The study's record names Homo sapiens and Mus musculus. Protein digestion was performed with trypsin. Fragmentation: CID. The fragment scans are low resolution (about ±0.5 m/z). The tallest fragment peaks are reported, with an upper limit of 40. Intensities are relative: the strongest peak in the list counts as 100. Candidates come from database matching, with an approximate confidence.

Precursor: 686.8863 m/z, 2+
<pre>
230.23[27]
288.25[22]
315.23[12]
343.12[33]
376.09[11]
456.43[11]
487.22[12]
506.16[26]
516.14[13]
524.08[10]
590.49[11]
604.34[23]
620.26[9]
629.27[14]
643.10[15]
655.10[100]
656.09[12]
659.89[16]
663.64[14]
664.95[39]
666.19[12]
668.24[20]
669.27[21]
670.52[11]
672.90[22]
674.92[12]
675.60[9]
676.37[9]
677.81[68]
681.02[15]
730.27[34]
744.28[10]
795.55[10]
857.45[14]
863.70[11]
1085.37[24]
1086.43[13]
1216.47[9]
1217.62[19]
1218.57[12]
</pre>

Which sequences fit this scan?
(tmt)-GTQLTPEELR
How sure: confident, 99%

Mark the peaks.
y5+ = 643.10, y6+ = 744.28, y7+ = 857.45, y9+ = 1086.43, b3+ = 516.14, b4+ = 629.27, b5+ = 730.27, b8+ = 1085.37, prec-H2O++ = 677.81

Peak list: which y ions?
y5, y6, y7 and y9.

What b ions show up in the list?
b3, b4, b5 and b8.

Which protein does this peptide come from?
BLOC-2 complex member HPS6 (Hps6, Q8BLY7, Mus musculus), residues 418 to 427.